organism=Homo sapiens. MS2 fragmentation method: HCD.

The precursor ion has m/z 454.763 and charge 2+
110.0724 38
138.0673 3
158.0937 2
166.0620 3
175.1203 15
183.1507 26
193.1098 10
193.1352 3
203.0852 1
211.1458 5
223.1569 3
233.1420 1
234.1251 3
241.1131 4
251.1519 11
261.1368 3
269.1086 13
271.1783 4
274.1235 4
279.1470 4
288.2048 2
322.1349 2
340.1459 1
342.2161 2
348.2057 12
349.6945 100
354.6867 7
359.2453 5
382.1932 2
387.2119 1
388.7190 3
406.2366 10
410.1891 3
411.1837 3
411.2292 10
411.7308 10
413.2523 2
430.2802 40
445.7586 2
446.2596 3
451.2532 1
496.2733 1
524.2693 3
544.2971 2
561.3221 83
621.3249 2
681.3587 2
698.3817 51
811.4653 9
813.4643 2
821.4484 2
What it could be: {"PLHMAAIR": "secure"}
PTMs: none
Elemental formula: C40H69N13O9S
Share of listed intensity explained: 86%
Cleavages seen: 7 of 7
Protein match: Ankyrin repeat domain-containing protein 12 (ANKRD12, Q6UB98)
Location: 188-195
Order taken from the database: none
Matched peaks:
110.0724 38 imm. H
138.0673 3 unknown
158.0937 2 y1-NH3
166.0620 3 unknown
175.1203 15 y1
183.1507 26 a2
193.1098 10 unknown
193.1352 3 b2-H2O
203.0852 1 internal MA
211.1458 5 b2
223.1569 3 internal LH-CO
233.1420 1 unknown
234.1251 3 unknown
241.1131 4 internal HM-CO
251.1519 11 internal LH
261.1368 3 unknown
269.1086 13 internal HM
271.1783 4 y2-NH3
274.1235 4 internal MAA
279.1470 4 unknown
288.2048 2 y2
322.1349 2 unknown
340.1459 1 internal HMA
342.2161 2 y3-NH3
348.2057 12 b3
349.6945 100 y6^2+
354.6867 7 unknown
359.2453 5 y3
382.1932 2 internal LHM
387.2119 1 internal MAAI
388.7190 3 unknown
406.2366 10 y7^2+
410.1891 3 unknown
411.1837 3 internal HMAA
411.2292 10 unknown
411.7308 10 unknown
413.2523 2 y4-NH3
430.2802 40 y4
445.7586 2 precursor-H2O^2+
446.2596 3 unknown
451.2532 1 unknown
496.2733 1 unknown
524.2693 3 unknown
544.2971 2 y5-NH3
561.3221 83 y5
621.3249 2 b6
681.3587 2 y6-NH3
698.3817 51 y6
811.4653 9 y7
813.4643 2 unknown
821.4484 2 unknown